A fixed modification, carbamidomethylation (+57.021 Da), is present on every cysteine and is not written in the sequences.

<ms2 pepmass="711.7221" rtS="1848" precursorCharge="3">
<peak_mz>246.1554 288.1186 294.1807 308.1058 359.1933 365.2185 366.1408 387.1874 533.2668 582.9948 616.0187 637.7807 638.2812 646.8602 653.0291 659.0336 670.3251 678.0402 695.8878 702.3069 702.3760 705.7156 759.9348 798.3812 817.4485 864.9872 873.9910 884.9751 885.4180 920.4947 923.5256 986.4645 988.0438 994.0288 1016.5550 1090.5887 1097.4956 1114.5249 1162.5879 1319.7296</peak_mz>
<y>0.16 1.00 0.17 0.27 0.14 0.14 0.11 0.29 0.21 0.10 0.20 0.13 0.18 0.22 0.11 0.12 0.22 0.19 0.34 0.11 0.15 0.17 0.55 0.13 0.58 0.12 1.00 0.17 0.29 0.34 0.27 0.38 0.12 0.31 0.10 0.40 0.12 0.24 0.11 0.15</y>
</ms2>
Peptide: TGEVLDKATKPIRETEAFK
Confidence in the match: confident
Mods: none
Formula: C94H157N25O31
Monoisotopic mass: 2132.1477 Da
Share of listed intensity explained: 68%
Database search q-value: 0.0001
Organism: Chaetomium thermophilum
Precursor neutral mass: 2132.144 Da
Peaks accounted for: 288.12 -> b3+ | 294.18 -> y2+ | 359.19 -> a4+ | 365.22 -> y3+ | 387.19 -> b4+ | 616.02 -> y16+++ | 659.03 -> y17+++ | 678.04 -> y18+++ | 695.89 -> y12++ | 705.72 -> p-H2O+++ | 759.93 -> y13++ | 817.45 -> y14++ | 864.99 -> y15-H2O++ | 873.99 -> y15++ | 884.98 -> b16++ | 920.49 -> b17++ | 923.53 -> y16++ | 988.04 -> y17++ | 994.03 -> b18++ | 1016.56 -> y18++ | 1090.59 -> y9+ | 1319.73 -> y11+

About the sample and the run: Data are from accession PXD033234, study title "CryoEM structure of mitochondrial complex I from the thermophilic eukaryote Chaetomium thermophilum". Source organism: Thermochaetoides thermophila. Sample details: material: purified mitochondrial complex I. Cleavage enzyme: trypsin. For these measurements the instrument was Orbitrap Fusion Lumos and fragmentation was done by HCD.